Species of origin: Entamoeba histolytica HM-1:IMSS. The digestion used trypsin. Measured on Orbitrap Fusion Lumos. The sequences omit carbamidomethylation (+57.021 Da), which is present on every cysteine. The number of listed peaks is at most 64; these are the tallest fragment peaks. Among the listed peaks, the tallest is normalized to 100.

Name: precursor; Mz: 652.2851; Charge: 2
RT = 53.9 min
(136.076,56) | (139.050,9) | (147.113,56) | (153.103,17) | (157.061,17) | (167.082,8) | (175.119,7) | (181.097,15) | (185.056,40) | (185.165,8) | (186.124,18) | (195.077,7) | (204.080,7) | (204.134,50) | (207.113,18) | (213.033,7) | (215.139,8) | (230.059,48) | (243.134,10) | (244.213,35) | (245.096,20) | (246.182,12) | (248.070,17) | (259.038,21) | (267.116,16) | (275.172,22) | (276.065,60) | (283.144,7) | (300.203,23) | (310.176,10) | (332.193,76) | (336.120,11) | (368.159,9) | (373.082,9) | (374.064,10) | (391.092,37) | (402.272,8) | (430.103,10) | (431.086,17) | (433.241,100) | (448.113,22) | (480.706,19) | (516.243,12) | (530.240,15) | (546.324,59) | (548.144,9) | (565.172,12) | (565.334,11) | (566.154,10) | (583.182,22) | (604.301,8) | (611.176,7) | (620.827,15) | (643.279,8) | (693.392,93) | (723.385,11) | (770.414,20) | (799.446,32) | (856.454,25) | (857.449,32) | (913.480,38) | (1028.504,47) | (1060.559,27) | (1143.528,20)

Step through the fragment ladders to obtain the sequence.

Precursor at m/z 652.2851 and 2+, hence neutral mass 1302.556 Da.

y ions in order from the C-terminus, measured from water plus a proton (19.018):
y1 147.113: +128.095 = K
y2 204.134: +57.021 = G
y3 275.172: +71.038 = A
y4 332.193: +57.021 = G
y5 433.241: +101.048 = T
y6 546.324: +113.083 = L/I
y7 693.392: +147.068 = F
y8 856.454: +163.062 = Y
y9 913.480: +57.026 = G
y10 1028.504: +115.024 = D
y11 1143.528: +115.024 = D
Gap between the last y ion and the whole peptide (MH+): 160.03 = C(+57.02)

Series: b; read from: N-terminus; start: a proton (1.007):
b2 276.065: +275.058 = a mass that would fit C(+57.02) + D
b3 391.092: +115.027 = D
b4 448.113: +57.021 = G
b5 611.176: +163.063 = Y

Match = CDDGYFLTGAGK, mass (calc.) = 1302.555 Da. The masses do not tell L from I, so that choice is not read from the ladders.

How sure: near certain, 99%
Interpreted peaks: 433.241 y5, 693.392 y7, 332.193 y4, 276.065 b2, 546.324 y6, 147.113 y1, 136.076 imm Y, 204.134 y2, 1028.504 y10, 913.480 y9, 391.092 b3, 856.454 y8, 275.172 y3, 583.182 a5, 448.113 b4, 1143.528 y11, 186.124 y2-H2O, 248.070 a2, 336.120 internal-DGY, 430.103 b4-H2O, 368.159 internal-GYF, 373.082 b3-H2O, 643.279 p-H2O++, 215.139 internal-LT, 611.176 b5